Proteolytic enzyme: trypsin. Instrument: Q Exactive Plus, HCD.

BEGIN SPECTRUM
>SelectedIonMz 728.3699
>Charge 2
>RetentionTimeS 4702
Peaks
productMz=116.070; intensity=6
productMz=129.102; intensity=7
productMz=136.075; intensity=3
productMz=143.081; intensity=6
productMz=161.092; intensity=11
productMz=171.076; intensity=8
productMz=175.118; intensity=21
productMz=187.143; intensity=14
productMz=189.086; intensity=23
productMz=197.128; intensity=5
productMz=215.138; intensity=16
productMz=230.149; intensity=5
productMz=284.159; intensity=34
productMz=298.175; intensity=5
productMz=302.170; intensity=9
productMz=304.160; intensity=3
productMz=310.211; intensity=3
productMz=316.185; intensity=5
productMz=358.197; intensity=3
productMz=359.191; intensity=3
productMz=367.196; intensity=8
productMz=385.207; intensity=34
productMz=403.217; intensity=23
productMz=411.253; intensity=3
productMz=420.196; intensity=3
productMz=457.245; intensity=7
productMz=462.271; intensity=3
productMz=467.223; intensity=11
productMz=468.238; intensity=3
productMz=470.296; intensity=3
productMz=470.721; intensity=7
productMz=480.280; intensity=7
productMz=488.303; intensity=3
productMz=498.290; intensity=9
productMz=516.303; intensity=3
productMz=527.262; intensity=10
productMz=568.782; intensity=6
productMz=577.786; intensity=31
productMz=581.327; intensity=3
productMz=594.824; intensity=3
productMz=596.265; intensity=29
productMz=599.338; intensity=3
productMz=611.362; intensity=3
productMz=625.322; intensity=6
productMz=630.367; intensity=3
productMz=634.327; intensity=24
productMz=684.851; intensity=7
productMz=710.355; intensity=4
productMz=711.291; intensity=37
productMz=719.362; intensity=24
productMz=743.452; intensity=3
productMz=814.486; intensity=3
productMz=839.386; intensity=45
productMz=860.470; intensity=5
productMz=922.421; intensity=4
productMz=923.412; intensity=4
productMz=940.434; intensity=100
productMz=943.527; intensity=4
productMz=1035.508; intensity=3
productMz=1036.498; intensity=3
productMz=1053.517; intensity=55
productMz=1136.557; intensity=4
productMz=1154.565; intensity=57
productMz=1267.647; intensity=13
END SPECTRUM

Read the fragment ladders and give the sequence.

The precursor ion at m/z 728.3699 carries charge 2+, so its neutral mass is 1454.725 Da.

y ladder as read from the C-terminus, with water plus a proton (19.018) as the base:
y1 175.118: +156.100 = R
y2 304.160: +129.042 = E
y3 467.223: +163.063 = Y
y4 596.265: +129.042 = E
y5 711.291: +115.026 = D
y6 839.386: +128.095 = K
y7 940.434: +101.048 = T
y8 1053.517: +113.083 = L/I
y9 1154.565: +101.048 = T
y10 1267.647: +113.082 = L/I
Taking the last y ion from MH+ leaves 188.09 = a gap that may be S + T (this step gives no order)

Here is the b series, read from the N-terminus and starting from a proton (1.007):
b2 189.086: +188.079 = a gap that may be G + M, or S + T (this step gives no order)
b3 302.170: +113.084 = L/I
b4 403.217: +101.047 = T
b5 516.303: +113.086 = L/I
b 860.470: +344.167 = a gap of unknown composition

That gives [188.079 Da]LTLTKDEYER; these steps do not settle the rest. I and L are not distinguished.

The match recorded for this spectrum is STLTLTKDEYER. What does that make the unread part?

188.079: ST, 188.080 by calculation
Total: 1454.725 Da calculated, 1454.725 Da from the precursor.

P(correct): 0.99
Peak labels:
175.12 → y1
304.16 → y2
467.22 → y3
596.27 → y4
711.29 → y5
839.39 → y6
420.20 → y6++
940.43 → y7
470.72 → y7++
1053.52 → y8
527.26 → y8++
1154.57 → y9
577.79 → y9++
1267.65 → y10
634.33 → y10++
684.85 → y11++
189.09 → b2
302.17 → b3
403.22 → b4
516.30 → b5
860.47 → b8
922.42 → y7-H2O
923.41 → y7-NH3
1035.51 → y8-H2O
1036.50 → y8-NH3
1136.56 → y9-H2O
568.78 → y9-H2O++
625.32 → y10-H2O++
171.08 → b2-H2O
284.16 → b3-H2O
385.21 → b4-H2O
498.29 → b5-H2O
599.34 → b6-H2O
161.09 → a2
488.30 → a5
719.36 → precursor-H2O++
187.14 → internal TL-CO
197.13 → internal TL-H2O
215.14 → internal TL
230.15 → internal TK
298.18 → internal TLT-H2O
316.19 → internal TLT
136.08 → imm(Y)